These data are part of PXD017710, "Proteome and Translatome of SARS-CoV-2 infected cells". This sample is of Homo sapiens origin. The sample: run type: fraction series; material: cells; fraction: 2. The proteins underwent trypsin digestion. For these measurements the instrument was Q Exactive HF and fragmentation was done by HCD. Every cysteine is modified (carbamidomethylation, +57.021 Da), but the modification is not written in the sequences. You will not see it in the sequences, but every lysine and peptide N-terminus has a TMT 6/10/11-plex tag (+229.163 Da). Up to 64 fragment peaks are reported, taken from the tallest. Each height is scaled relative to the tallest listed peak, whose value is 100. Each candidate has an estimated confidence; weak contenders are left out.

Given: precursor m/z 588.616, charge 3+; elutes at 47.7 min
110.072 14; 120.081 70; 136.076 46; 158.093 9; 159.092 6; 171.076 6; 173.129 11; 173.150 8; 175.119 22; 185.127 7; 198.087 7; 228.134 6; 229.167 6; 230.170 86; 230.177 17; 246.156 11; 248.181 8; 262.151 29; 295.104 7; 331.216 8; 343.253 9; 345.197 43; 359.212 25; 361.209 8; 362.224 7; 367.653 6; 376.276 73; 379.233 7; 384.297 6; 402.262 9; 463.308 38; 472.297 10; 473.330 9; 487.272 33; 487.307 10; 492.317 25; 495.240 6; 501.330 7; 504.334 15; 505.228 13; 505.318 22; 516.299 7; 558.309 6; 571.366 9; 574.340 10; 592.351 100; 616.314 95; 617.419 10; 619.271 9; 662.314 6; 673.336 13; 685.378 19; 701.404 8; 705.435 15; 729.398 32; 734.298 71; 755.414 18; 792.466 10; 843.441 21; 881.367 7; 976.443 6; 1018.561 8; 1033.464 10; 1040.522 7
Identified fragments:
* 376.276 = y1
* 463.308 = y2
* 592.351 = y3
* 755.414 = y4
* 345.197 = b1
* 505.228 = b2
* 619.271 = b3
* 734.298 = b4
* 881.367 = b5
* 574.340 = y3-H2O
* 120.081 = immonium F
* 136.076 = immonium Y
* 230.170 = cleaved tag
Possible peptides:
#1 N[Deamidated]CNDFQYESK (99%)
Calculated monoisotopic mass: 1762.8238 Da; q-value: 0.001; Protein match: 14-3-3 protein eta (YWHAH, Q04917); Taxon: Homo sapiens; Observed mass: 1762.826 Da